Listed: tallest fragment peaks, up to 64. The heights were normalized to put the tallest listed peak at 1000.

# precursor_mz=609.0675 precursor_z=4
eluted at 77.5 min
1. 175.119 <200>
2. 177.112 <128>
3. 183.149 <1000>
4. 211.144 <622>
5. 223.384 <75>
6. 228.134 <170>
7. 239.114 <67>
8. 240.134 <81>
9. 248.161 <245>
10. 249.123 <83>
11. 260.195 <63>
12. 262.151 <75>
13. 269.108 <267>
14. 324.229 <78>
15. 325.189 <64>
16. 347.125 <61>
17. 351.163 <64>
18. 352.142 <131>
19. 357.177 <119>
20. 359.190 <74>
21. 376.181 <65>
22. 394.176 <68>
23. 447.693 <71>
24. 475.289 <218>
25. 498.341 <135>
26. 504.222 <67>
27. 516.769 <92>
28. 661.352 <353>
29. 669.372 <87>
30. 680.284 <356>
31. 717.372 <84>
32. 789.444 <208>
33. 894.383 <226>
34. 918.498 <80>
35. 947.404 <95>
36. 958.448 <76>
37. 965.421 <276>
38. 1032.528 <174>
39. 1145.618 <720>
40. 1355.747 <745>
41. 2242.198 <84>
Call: MHTFYVDALPILNEKGEVQTK (prob. 0.99)
Mods: none
Chemical formula: C110H173N27O33S
Monoisotopic mass: 2432.2410 Da
Precursor error: -0.0 ppm
Intensity explained: 83%
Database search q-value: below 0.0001
Species: Priestia megaterium
Order taken from the database: M1-H2, T3-Y5, V6-D7, P10-I11, G16-E17, V18-Q19, T20-K21
Assigned peaks: 248.161 [y2], 475.289 [y4], 661.352 [y6], 789.444 [y7], 918.498 [y8], 1032.528 [y9], 516.769 [y9++], 1145.618 [y10], 1355.747 [y12], 269.108 [b2], 680.284 [b5], 894.383 [b7], 447.693 [b7++], 965.421 [b8], 359.190 [y3-NH3], 669.372 [y12-H2O++], 352.142 [b3-H2O], 947.404 [b8-H2O], 183.149 [int(LP-CO)], 211.144 [int(LP)], 228.134 [int(LN)], 239.114 [int(HT)], 249.123 [int(TF)], 324.229 [int(LPI)], 357.177 [int(LNE)]

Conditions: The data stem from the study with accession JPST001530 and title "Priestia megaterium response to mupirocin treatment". The material is from Priestia megaterium NBRC 15308 = ATCC 14581. The digest was prepared with trypsin. For these measurements the instrument was Q Exactive.